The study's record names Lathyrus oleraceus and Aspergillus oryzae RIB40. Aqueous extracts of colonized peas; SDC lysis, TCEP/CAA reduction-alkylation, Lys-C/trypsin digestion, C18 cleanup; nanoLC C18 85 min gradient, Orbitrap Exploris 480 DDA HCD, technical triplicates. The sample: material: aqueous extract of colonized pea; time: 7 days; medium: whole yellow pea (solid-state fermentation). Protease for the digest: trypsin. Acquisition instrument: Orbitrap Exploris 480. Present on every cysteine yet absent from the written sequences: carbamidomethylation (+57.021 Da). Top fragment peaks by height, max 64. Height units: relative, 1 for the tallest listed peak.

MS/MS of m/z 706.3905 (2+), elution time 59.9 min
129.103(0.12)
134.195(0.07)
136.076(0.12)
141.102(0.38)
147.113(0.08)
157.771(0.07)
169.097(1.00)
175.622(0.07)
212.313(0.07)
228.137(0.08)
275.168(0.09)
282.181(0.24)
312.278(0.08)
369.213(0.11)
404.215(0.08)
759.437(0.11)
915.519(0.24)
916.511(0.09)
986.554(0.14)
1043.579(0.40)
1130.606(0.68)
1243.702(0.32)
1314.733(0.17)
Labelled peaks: 147.113 y1; 275.168 y3; 404.215 y4; 759.437 y7; 915.519 y9; 986.554 y10; 1043.579 y11; 1130.606 y12; 1243.702 y13; 1314.733 y14; 169.097 b2; 282.181 b3; 369.213 b4; 129.103 y1-H2O; 141.102 a2; 228.137 int. AGV
Candidates, best first:
  PAISGAGVELLEGAK - 0.99
Elemental formula: C62H106N16O21 | Explained intensity: 88% | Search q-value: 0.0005 | Taxon: Aspergillus oryzae | Precursor neutral mass: 1410.766 Da